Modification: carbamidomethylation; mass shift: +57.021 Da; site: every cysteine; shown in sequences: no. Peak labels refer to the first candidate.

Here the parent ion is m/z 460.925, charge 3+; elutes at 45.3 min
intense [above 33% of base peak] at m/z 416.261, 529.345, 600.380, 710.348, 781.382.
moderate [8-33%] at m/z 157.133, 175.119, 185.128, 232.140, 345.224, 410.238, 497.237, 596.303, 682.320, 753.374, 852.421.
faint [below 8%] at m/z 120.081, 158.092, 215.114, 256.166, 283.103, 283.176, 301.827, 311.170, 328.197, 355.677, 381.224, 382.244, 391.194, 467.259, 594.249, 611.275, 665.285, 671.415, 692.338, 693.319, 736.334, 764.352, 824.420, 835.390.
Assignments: {"y1": 175.12, "y2": 232.14, "y3": 345.22, "y4": 416.26, "y5": 529.35, "y6": 600.38, "y7": 671.42, "b4": 311.17, "b5": 410.24, "b6": 467.26, "b7": 596.30, "b8": 710.35, "b9": 781.38, "b10": 852.42, "y1-NH3": 158.09, "y2-NH3": 215.11, "y3-NH3": 328.20, "b8-H2O": 692.34, "b8-NH3": 693.32, "b9-NH3": 764.35, "b10-NH3": 835.39, "a4": 283.18, "a5": 382.24, "a10": 824.42, "int AI-CO": 157.13, "int AI": 185.13, "int AAI": 256.17, "int PGGVGE": 497.24}
What it could be:
  VPGGVGENAAIALGR, 95%
  PVGGVGENAAIALGR, 5%
Two adjacent residues could be the other way round.
Modifications: none
Cleavages seen: 11 of 14
Protein: Importin N-terminal domain-containing protein (SMACR_02551, A0A8S8ZGY0)
Organism: Sordaria macrospora
Order taken from the database: V1-G4

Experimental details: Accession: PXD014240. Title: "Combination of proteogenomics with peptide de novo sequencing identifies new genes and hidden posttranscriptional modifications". Sample origin: Sordaria macrospora. The sample: strain: R19027 (wild type); genotype: wild type; genome: PRJNA391581; material: mycelium; time: 7 days; medium: BMM liquid medium; method: trypsin digestion, pH 8. The proteins had been digested by trypsin.